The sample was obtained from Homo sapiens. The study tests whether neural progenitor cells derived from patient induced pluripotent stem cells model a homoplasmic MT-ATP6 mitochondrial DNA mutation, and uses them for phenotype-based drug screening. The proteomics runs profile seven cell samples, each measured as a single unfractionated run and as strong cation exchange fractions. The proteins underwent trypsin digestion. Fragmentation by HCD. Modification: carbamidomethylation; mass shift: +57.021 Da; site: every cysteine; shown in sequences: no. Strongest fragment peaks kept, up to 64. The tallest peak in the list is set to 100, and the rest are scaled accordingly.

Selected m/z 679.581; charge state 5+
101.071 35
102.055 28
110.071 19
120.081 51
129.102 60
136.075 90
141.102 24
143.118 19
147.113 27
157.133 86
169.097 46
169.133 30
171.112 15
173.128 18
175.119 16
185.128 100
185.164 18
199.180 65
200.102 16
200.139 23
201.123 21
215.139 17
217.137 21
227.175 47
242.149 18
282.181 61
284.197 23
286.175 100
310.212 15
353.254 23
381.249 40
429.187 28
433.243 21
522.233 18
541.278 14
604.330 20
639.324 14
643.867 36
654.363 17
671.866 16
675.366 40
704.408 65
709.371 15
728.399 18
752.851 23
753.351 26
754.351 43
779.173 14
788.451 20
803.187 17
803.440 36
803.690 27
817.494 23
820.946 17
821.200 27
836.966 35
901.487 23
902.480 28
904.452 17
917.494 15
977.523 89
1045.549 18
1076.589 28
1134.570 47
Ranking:
1. IAVLQKTELENKLQQQLTQAAQELAAEKEK 90%
Molecular formula: C147H253N41O50 | Calculated mass: 3392.8515 Da | Matched intensity: 23% | Backbone bonds with an ion: 8 of 29 | Precursor neutral mass: 3392.869 Da
Peak identities: y1 = 147.11, y5 = 604.33, y6 = 675.37, y7 = 788.45, y8 = 917.49, y9 = 1045.55, b2 = 185.13, b3 = 284.20, y1-H2O = 129.10, a2 = 157.13, imm(Q) = 101.07, imm(E) = 102.06